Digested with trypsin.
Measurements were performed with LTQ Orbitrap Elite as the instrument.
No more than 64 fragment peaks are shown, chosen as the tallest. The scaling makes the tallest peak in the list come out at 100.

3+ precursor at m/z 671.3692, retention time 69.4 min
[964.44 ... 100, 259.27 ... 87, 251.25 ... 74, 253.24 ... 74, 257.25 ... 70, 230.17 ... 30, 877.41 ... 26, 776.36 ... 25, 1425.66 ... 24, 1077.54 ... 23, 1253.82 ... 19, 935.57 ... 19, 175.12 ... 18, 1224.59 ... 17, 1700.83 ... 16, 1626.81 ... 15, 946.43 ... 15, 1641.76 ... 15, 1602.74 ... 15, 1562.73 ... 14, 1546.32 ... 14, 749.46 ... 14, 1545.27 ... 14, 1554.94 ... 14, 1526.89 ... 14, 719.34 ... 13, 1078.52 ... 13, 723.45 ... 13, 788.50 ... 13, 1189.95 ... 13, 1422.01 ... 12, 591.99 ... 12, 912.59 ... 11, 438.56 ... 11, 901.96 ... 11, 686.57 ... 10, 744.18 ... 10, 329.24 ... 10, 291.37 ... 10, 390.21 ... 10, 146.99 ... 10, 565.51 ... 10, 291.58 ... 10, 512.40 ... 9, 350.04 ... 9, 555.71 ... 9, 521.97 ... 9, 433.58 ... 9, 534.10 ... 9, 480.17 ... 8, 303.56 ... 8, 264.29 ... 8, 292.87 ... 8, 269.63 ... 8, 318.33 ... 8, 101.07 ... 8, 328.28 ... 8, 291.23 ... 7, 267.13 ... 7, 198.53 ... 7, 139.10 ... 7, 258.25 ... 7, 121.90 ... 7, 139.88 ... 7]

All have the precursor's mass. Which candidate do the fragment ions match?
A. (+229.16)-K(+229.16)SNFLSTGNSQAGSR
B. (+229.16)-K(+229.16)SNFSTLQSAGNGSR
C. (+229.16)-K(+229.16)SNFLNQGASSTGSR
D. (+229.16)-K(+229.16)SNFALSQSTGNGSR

The answer is (+229.16)-K(+229.16)SNFLSTGNSQAGSR, option A. Counting the matched b and y ions gives 11 for A, 7 for B, 7 for C and 6 for D.

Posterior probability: 0.99
Annotation: 101.07 imm Q, 175.12 y1, 230.17 cleaved tag, 390.21 y4, 719.34 y7, 776.36 y8, 788.50 b3, 877.41 y9, 935.57 b4, 946.43 y10-H2O, 964.44 y10, 1077.54 y11, 1224.59 y12, 1425.66 y14